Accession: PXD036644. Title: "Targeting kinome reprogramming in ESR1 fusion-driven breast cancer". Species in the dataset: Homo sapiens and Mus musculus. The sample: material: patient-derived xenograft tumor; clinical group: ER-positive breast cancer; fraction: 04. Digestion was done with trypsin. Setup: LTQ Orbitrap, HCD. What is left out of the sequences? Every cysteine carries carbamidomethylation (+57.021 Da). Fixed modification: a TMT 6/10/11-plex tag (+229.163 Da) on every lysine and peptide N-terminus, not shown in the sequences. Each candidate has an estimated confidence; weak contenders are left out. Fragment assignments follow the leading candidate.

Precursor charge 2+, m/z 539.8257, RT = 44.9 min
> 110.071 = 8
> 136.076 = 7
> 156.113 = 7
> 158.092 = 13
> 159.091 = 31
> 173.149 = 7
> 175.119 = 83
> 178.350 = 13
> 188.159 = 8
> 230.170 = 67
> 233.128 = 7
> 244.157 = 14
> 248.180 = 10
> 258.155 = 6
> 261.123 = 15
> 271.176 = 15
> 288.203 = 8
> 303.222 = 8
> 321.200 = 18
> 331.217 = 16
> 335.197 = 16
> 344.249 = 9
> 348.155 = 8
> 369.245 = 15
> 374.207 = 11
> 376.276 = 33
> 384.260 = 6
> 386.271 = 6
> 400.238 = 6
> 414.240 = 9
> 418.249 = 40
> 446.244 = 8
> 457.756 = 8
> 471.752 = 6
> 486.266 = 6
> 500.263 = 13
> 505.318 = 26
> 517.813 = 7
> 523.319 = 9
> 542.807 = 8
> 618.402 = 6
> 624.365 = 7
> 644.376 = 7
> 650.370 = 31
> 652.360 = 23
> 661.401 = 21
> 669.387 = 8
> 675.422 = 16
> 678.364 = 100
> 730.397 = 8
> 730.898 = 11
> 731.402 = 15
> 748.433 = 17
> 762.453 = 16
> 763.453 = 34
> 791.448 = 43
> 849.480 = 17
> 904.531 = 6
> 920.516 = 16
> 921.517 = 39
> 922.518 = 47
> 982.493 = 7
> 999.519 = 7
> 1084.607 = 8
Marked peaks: y(1) at 175.119 | y(2) at 288.203 | y(5) at 661.401 | y(6) at 748.433 | b(1) at 331.217 | b(2) at 418.249 | b(4) at 678.364 | b(5) at 791.448 | b(6) at 904.531 | y(1)-NH3 at 158.092 | y(2)-NH3 at 271.176 | y(3)-NH3 at 384.260 | y(5)-NH3 at 644.376 | y(6)-NH3 at 731.402 | b(2)-H2O at 400.238 | a(1) at 303.222 | a(4) at 650.370 | a(5) at 763.453 | internal SPY at 348.155 | internal PYI at 374.207 | imm(Y) at 136.076 | tag ion at 230.170
What it could be:
* TSPYILR (confidence 98%)
Modifications: only the fixed ones
Calculated monoisotopic mass: 1077.6385 Da
Share of listed intensity explained: 50%
Bonds covered: 5 of 6
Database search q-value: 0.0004
Observed mass: 1077.637 Da
Probably co-isolated: RPGEWSGLEK, 3+, precursor 539.64. Ions: y(1) at 376.276 | y(2) at 505.318 | y(3) at 618.402 | b(4) at 669.387 | y(4) at 675.422 | y(5) at 762.453 | b(7) at 999.519